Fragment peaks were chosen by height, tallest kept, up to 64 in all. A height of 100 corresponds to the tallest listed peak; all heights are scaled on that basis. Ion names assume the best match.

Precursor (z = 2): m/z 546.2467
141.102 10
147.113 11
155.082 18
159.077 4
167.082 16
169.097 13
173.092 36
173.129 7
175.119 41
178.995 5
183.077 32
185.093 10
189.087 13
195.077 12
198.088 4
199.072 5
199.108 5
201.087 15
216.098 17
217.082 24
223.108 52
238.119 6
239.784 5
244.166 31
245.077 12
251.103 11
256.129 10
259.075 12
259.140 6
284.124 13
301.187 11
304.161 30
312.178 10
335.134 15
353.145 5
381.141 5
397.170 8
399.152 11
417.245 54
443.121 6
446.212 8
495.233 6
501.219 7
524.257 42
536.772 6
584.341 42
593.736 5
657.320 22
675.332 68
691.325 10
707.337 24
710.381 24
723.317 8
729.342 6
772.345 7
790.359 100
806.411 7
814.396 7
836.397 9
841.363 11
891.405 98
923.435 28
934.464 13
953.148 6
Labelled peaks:
| m/z | ion |
|---|---|
| 175.119 | y1 |
| 304.161 | y2 |
| 417.245 | y3 |
| 675.332 | y5 |
| 790.359 | y6 |
| 891.405 | y7 |
| 446.212 | y7^2 |
| 201.087 | b2 |
| 657.320 | y5-H2O |
| 772.345 | y6-H2O |
| 183.077 | b2-H2O |
| 284.124 | b3-H2O |
| 399.152 | b4-H2O |
| 173.092 | a2 |
| 189.087 | int TD-CO |
| 199.072 | int TD-H2O |
| 217.082 | int TD |
| 245.077 | int DE |
| 501.219 | int EELE |
Top candidate: EATDEELER
ID confidence: secure
PTMs: none; Elemental formula: C43H70N12O21; Monoisotopic mass: 1090.4778 Da; Share of listed intensity explained: 51%; Protein match: Cullin-4A (Cul4a, Q3TCH7); Measured neutral mass: 1090.479 Da; Stretches of unproven order: E1-A2

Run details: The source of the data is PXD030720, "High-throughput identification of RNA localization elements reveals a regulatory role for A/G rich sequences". Biological source: Mus musculus. Desthiobiotinylated in vitro transcribed RNA probes on streptavidin beads incubated with differentiated CAD or N2a cell lysate; eluates TCA-precipitated, microwave-assisted trypsin digestion; nanoAcquity UPLC with Q Exactive, HCD; MaxQuant label-free. Digestion of the proteins employed trypsin. The peptides were measured on Q Exactive HF. The peak lists were processed by MaxQuant, which moves fragments of known charge to their 1+ m/z.